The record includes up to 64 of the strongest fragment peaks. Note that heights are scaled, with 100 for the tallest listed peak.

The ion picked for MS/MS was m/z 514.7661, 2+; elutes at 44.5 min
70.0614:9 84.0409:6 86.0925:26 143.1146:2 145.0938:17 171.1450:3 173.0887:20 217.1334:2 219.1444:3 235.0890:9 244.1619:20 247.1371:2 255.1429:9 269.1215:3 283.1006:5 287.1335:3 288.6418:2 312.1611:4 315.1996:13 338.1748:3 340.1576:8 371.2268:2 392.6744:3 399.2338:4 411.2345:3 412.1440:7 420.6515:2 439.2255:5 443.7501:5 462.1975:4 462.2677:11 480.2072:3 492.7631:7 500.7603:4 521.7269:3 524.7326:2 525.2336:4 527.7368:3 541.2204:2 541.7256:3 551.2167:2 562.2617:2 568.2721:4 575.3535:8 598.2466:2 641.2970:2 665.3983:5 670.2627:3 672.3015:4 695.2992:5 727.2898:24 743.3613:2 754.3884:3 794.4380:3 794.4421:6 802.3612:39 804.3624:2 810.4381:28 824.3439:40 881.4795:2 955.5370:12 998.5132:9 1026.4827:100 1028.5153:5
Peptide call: ILPGGGAVESE, weak, 40%
Measured neutral mass: 1027.518 Da
Explained peaks: 235.0890 [y2], 665.3983 [b8], 794.4421 [b9], 802.3612 [y9], 881.4795 [b10]

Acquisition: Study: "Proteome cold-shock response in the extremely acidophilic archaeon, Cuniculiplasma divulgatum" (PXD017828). In terms of species, the sample is from Cuniculiplasma divulgatum. Recorded for this sample: strain: S5 (JCM 30642T); material: cells; medium: modified DSMZ medium 88. Proteins were cut into peptides with trypsin.